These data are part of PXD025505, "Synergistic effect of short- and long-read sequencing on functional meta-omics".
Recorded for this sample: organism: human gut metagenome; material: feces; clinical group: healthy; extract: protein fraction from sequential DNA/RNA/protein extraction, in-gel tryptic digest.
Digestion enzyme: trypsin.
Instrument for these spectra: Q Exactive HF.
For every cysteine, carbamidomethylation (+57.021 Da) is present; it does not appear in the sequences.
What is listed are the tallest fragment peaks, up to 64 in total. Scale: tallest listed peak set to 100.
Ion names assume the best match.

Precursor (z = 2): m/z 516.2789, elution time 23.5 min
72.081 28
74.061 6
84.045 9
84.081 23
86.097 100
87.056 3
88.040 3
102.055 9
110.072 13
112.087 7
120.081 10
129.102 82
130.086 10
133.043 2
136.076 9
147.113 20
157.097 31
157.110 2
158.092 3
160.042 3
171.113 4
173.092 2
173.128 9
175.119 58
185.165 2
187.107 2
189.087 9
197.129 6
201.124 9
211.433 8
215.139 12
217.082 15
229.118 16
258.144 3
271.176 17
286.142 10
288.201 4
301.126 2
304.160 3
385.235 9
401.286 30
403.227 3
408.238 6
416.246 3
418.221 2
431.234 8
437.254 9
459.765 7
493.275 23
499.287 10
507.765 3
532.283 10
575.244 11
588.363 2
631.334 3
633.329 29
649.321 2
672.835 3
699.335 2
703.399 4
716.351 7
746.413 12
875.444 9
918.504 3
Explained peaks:
175.119,y1
431.234,y4
532.283,y5
633.329,y6
746.413,y7
157.097,b2
286.142,b3
157.110,y1-H2O
158.092,y1-NH3
129.102,a2
258.144,a3
507.765,parent-NH3²⁺
197.129,internal IT-H2O
201.124,internal VE-CO
215.139,internal IT
229.118,internal VE
72.081,immonium V
74.061,immonium T
84.045,immonium E-H2O
86.097,immonium L/I
102.055,immonium E
112.087,immonium R-NH3
Assignment: GVEITTGAQR
Confidence: near certain
Other contenders: none
Calculated mass: 1030.5407 Da; Mass error: +2.4 ppm; Bond coverage: 6 of 9; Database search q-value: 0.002; Measured neutral mass: 1030.543 Da; Stretches of unproven order: G1-V2, G7-Q9